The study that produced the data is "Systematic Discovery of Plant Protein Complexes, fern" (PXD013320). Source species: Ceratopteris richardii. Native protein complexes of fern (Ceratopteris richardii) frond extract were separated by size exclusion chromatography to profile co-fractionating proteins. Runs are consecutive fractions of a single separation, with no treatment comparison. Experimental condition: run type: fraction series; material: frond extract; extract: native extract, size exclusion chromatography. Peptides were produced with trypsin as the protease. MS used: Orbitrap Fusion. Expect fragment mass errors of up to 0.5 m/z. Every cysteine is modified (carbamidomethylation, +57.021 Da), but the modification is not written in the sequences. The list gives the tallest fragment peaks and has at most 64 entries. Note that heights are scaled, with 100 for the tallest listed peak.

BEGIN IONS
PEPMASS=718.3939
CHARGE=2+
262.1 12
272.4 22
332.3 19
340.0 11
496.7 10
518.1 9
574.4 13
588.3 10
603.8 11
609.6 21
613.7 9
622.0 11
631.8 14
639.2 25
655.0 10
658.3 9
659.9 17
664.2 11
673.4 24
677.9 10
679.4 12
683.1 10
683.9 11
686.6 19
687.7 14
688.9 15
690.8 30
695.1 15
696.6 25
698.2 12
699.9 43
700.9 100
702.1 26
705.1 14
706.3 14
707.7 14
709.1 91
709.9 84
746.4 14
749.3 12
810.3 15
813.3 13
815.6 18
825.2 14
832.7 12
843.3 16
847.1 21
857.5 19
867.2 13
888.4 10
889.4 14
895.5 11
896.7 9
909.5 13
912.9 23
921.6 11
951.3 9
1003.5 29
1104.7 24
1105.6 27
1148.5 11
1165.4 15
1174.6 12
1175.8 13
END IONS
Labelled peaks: {"709.1": "precursor-H2O(2+)", "1003.5": "y_9", "1104.7": "y_10", "609.6": "y_11(2+)", "332.3": "b_3", "889.4": "b_8", "262.1": "y_2", "1174.6": "b_11", "683.1": "y_12(2+)"}
Suggested sequence: AFLTTNQLSVVDK
Confidence in the match: high, 99%
Other possibilities: none
Modified residues: none
Monoisotopic mass: 1434.7718 Da
Precursor error: +1.0 ppm
Share of listed intensity explained: 19%
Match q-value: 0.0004
Order taken from the database: T5-L8, S9-V11, D12-K13